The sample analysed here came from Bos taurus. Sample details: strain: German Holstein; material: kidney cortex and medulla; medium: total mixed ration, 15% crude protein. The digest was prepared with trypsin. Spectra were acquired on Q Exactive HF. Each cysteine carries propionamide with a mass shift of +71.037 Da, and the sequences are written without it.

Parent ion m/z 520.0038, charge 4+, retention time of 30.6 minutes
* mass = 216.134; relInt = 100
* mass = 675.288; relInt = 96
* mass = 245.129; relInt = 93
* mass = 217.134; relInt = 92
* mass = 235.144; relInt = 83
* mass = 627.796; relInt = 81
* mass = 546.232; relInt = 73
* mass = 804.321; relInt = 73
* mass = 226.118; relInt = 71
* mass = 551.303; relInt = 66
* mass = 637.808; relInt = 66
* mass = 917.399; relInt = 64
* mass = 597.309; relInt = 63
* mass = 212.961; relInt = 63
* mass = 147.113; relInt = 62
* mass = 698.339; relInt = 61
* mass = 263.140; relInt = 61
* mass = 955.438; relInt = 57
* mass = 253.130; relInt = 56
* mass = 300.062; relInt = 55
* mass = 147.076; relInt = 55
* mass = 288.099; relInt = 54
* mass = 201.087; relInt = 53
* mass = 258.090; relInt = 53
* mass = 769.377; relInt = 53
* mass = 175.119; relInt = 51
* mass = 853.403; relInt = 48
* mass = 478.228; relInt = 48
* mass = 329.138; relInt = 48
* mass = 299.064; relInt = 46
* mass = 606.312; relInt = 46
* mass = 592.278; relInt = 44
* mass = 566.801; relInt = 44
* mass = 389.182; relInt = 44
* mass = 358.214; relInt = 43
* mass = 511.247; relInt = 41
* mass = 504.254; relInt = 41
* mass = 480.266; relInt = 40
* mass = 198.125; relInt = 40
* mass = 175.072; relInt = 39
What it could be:
1. SKTDQDKPFILEEHM(+15.99)DK, very likely
Modified residues: oxidation on M15
Chemical formula: C89H141N23O32S
Theoretical neutral mass: 2075.9834 Da
Cleavages seen: 7 of 16
Organism: Bos taurus
Stretches of unproven order: S1-K2, T3-D6, P8-I10, H14-D16
Marked peaks:
b2 216.134
b6 675.288
y4 546.232
y6 804.321
y10^2 637.808
y7 917.399
y1 147.113
y7-64 853.403
y5-18^2 329.138
PFI internal 358.214
b2-18 198.125